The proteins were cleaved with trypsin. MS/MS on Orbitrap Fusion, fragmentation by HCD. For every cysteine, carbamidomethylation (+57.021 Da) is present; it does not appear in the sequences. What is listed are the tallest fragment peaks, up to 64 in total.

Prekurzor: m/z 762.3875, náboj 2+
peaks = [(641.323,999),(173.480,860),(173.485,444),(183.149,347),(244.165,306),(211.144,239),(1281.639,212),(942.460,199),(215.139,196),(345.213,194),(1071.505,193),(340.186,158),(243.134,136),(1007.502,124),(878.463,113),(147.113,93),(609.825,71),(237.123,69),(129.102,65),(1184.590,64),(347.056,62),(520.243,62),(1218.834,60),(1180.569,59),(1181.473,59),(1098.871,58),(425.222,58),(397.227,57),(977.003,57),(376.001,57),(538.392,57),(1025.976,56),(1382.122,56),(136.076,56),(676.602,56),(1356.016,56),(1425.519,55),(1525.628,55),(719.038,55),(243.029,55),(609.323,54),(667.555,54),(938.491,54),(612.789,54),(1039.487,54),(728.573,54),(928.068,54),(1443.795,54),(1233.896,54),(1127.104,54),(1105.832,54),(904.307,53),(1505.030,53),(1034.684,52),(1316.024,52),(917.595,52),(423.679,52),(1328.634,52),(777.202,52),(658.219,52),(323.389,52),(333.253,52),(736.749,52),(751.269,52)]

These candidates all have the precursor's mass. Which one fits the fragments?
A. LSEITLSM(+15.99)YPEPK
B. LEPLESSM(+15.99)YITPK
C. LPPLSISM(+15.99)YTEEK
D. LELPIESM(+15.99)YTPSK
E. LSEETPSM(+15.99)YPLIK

B (LEPLESSM(+15.99)YITPK).

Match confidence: 0.99
Identified fragments: y(11)²⁺ at 641.323, y(2) at 244.165, y(11) at 1281.639, y(8) at 942.460, a(2) at 215.139, y(3) at 345.213, y(9) at 1071.505, b(3) at 340.186, b(2) at 243.134, y(9)-CH4SO at 1007.502, y(8)-CH4SO at 878.463, y(1) at 147.113, y(11)-CH4SO²⁺ iso1 at 609.825, y(1)-H2O at 129.102, y(10) at 1184.590, Y immonium at 136.076, y(11)-CH4SO²⁺ at 609.323